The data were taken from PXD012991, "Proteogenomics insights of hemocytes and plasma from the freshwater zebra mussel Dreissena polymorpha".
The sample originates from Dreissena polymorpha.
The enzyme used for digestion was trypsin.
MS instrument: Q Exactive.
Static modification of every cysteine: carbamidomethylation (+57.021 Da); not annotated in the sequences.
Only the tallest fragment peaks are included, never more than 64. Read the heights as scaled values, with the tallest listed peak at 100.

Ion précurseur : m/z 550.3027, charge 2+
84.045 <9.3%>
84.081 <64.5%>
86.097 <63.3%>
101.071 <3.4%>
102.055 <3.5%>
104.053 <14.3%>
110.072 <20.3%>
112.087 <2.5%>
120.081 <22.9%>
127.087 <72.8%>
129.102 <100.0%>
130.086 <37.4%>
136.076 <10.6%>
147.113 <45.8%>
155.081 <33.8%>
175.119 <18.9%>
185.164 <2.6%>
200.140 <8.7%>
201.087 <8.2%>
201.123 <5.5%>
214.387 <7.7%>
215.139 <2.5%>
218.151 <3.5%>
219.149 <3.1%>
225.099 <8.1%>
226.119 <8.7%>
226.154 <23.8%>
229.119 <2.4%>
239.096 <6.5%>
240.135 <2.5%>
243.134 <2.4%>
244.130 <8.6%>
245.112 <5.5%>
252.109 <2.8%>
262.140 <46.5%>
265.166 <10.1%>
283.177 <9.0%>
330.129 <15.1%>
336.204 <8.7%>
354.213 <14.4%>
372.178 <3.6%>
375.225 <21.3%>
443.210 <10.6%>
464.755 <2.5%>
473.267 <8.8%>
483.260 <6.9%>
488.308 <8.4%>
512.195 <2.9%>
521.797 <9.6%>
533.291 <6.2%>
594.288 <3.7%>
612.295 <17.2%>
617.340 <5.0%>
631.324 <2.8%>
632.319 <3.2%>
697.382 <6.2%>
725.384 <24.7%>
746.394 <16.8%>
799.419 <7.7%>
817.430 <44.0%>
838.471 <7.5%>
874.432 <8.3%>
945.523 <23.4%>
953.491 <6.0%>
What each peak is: 147.11 [y1], 262.14 [y2], 375.23 [y3], 488.31 [y4], 617.34 [y5], 746.39 [y6], 817.43 [y7], 945.52 [y8], 473.27 [y8++], 521.80 [y9++], 155.08 [b2], 283.18 [b3], 354.21 [b4], 483.26 [b5], 612.30 [b6], 725.38 [b7], 838.47 [b8], 953.49 [b9], 129.10 [y1-H2O], 130.09 [y1-NH3], 244.13 [y2-H2O], 245.11 [y2-NH3], 799.42 [y7-H2O], 464.76 [y8-NH3++], 265.17 [b3-H2O], 336.20 [b4-H2O], 594.29 [b6-H2O], 127.09 [a2], 200.14 [int KA], 201.09 [int AE], 201.12 [int LD-CO], 215.14 [int EI-CO], 226.15 [int PK], 229.12 [int LD], 243.13 [int EI], 330.13 [int AEE], 372.18 [int EEI], 443.21 [int AEEI], 84.05 [immonium E-H2O], 84.08 [immonium K-NH3], 86.10 [immonium L/I], 102.06 [immonium E]
Rank 1: GPKAEEILDK
Chance of being right: 0.99
Modified residues: none
Monoisotopic mass: 1098.5921 Da
Precursor mass error: -1.1 ppm
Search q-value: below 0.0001
Source protein: Large ribosomal subunit protein uL5 (DPMN_069290, A0A9D3Z382)
Protein's organism: Dreissena polymorpha
Neutral mass: 1098.591 Da
Order taken from the database: none